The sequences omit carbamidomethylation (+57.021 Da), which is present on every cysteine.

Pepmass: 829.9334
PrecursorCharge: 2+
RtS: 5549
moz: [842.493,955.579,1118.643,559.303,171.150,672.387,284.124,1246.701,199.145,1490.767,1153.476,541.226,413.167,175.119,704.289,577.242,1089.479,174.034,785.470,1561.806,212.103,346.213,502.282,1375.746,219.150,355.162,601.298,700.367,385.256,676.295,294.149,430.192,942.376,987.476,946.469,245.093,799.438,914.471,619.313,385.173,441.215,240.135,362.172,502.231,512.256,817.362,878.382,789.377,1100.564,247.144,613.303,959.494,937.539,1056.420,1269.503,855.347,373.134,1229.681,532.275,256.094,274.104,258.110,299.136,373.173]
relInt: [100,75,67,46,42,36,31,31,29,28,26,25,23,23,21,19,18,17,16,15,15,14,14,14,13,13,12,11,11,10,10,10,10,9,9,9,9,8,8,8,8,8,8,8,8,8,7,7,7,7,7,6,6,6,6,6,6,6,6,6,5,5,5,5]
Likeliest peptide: PADEQYLGLLGPVMR
How sure: 0.99
Alternatives: none close
Calculated mass: 1657.8498 Da; Precursor error: +1.5 ppm; Intensity explained: 58%; Cleavages seen: 12 of 14; Neutral mass: 1657.852 Da
Peaks accounted for: 175.119 -> y1, 502.282 -> y4, 559.303 -> y5, 672.387 -> y6, 785.470 -> y7, 842.493 -> y8, 955.579 -> y9, 1118.643 -> y10, 1246.701 -> y11, 1375.746 -> y12, 1490.767 -> y13, 1561.806 -> y14, 284.124 -> b3, 413.167 -> b4, 541.226 -> b5, 704.289 -> b6, 987.476 -> b9, 1100.564 -> b10, 1229.681 -> y11-NH3, 385.173 -> a4, 676.295 -> a6, 258.110 -> EQ internal, 373.134 -> DEQ internal

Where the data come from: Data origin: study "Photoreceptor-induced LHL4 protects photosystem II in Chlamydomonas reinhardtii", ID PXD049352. organism=Chlamydomonas reinhardtii. Proteolytic enzyme: trypsin. Recorded on Orbitrap Exploris 480.